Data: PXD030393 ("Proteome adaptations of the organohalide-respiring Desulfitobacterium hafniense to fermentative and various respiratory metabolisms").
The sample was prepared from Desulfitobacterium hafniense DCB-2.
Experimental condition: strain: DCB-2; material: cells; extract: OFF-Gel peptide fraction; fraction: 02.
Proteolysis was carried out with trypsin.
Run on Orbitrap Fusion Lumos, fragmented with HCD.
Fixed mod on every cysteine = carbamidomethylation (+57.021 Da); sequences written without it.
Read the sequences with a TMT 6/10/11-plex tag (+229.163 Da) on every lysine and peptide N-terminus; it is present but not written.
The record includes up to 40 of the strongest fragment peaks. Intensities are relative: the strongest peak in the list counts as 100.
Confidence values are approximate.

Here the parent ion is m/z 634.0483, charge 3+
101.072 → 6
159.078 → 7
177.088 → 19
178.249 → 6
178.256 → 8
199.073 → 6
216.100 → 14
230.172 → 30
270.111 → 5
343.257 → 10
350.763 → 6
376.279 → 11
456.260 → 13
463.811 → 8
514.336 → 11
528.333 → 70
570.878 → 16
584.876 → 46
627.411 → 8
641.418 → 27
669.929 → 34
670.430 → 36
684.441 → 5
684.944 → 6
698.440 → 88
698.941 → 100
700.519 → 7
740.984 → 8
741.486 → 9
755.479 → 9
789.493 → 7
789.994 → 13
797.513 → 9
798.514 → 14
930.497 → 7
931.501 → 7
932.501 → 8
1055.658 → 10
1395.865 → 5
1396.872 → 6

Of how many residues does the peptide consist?
14 residues in total.

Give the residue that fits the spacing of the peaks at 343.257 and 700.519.
The residue matching the gap of 357.262 is lysine (K) with a TMT 6/10/11-plex tag, residue mass 357.258.

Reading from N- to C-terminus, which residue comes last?
The residue is alanine (A).

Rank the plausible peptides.
1) LKPEEILGGISQSA: 0.99

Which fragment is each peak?
101.072 immonium Q | 159.078 y2-H2O | 177.088 y2 | 216.100 internal-SQ | 230.172 tag ion | 343.257 b1 | 350.763 b2++ | 463.811 b4++ | 528.333 b5++ | 584.876 b6++ | 641.418 b7++ | 669.929 b8++ | 670.430 b8++ 13C | 698.440 b9++ | 698.941 b9++ 13C | 700.519 b2 | 789.493 b11-H2O++ | 789.994 b11-H2O++ 13C | 1055.658 b5 | 1395.865 b9 | 1396.872 b9 13C

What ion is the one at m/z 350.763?
Peak at m/z 350.763, assigned b2++: the first 2 residues (LK), charge 2+.

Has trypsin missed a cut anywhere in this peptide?
There are none.

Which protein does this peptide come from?
CheW protein (Dhaf_1611, B8FPD4), residues 128 to 141.

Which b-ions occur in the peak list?
b1, b2, b4, b5, b6, b7, b8 and b9.